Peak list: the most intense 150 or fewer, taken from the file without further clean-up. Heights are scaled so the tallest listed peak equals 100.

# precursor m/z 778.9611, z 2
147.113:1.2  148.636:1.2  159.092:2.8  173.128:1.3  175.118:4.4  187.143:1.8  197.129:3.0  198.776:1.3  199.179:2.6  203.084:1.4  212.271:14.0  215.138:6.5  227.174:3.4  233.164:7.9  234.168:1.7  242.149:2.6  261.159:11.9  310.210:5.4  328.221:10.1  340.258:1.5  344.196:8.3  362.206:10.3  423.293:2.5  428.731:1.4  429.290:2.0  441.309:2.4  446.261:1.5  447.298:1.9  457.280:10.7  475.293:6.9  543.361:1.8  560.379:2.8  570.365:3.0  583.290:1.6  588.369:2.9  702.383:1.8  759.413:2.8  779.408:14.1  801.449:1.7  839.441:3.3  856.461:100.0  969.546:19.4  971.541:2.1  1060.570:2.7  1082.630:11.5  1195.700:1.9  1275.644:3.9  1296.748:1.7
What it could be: {"FITLLLPGGAQTAVR": "99%"}
Theoretical neutral mass: 1555.9086 Da
Mass error: -0.6 ppm
Explained intensity: 81%
Fragment annotation: 175.118 (y(1)); 702.383 (y(7)); 759.413 (y(8)); 856.461 (y(9)); 428.731 (y(9)++); 969.546 (y(10)); 1082.630 (y(11)); 1195.700 (y(12)); 1296.748 (y(13)); 261.159 (b(2)); 362.206 (b(3)); 475.293 (b(4)); 588.369 (b(5)); 839.441 (y(9)-NH3); 344.196 (b(3)-H2O); 457.280 (b(4)-H2O); 570.365 (b(5)-H2O); 233.164 (a(2)); 447.298 (a(4)); 560.379 (a(5)); 187.143 (int IT-CO); 197.129 (int IT-H2O); 199.179 (int LL-CO); 215.138 (int IT); 227.174 (int LL); 310.210 (int ITL-H2O); 328.221 (int ITL); 340.258 (int LLL); 441.309 (int ITLL); 234.168 (a(2) isotope)

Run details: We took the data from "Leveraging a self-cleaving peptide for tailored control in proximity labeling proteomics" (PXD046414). Source species: Homo sapiens. Protease for the digest: trypsin. MS/MS acquired on Q Exactive HF. Fragments with a clear isotope pattern were recalculated as singly charged ions.